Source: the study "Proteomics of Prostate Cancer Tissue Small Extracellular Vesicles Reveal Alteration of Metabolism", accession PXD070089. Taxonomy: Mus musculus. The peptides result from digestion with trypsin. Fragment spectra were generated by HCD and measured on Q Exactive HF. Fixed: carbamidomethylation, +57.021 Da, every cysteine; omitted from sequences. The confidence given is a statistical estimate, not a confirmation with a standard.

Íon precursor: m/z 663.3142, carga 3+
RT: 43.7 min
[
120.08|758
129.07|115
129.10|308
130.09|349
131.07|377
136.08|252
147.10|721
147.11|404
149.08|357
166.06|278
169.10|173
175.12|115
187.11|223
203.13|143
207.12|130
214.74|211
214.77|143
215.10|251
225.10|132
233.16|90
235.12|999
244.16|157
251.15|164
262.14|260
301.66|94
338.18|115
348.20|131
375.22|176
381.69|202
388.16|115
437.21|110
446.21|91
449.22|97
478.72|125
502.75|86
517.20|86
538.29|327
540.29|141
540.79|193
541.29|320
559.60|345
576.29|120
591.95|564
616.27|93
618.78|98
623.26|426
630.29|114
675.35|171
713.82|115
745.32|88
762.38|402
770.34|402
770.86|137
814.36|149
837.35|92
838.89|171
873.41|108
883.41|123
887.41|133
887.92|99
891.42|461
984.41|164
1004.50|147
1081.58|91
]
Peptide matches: {"VDPHLCDFLESHYLDK": 0.99}
Monoisotopic mass: 1986.9146 Da; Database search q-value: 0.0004; From protein: Ferritin (Q3THE6); Species: Mus musculus; Neutral mass: 1986.921 Da; Residues whose order the peaks leave open: C6-D7
Fragment annotation:
[
120.08|758 immonium F
129.07|115 ?
129.10|308 y1-H2O
130.09|349 y1-NH3
131.07|377 ?
136.08|252 immonium Y
147.10|721 ?
147.11|404 y1
149.08|357 ?
166.06|278 ?
169.10|173 ?
175.12|115 ?
187.11|223 a2
203.13|143 ?
207.12|130 internal-PH-CO
214.74|211 ?
214.77|143 ?
215.10|251 b2
225.10|132 internal-SH
233.16|90 ?
235.12|999 internal-PH
244.16|157 ?
251.15|164 internal-HL
262.14|260 y2
301.66|94 ?
338.18|115 y5 2+
348.20|131 internal-PHL
375.22|176 y3
381.69|202 y6 2+
388.16|115 internal-SHY
437.21|110 y7-H2O 2+
446.21|91 y7 2+
449.22|97 b4
478.72|125 ?
502.75|86 y8 2+
517.20|86 internal-ESHY
538.29|327 y4
540.29|141 ?
540.79|193 ?
541.29|320 ?
559.60|345 y13 3+
576.29|120 y9 2+
591.95|564 y14 3+
616.27|93 ?
618.78|98 ?
623.26|426 internal-PHLCD
630.29|114 y15 3+
675.35|171 y5
713.82|115 y11 2+
745.32|88 ?
762.38|402 y6
770.34|402 ?
770.86|137 ?
814.36|149 ?
837.35|92 b7
838.89|171 y13 2+
873.41|108 y7-H2O
883.41|123 ?
887.41|133 y14 2+
887.92|99 ?
891.42|461 y7
984.41|164 b8
1004.50|147 y8
1081.58|91 ?
]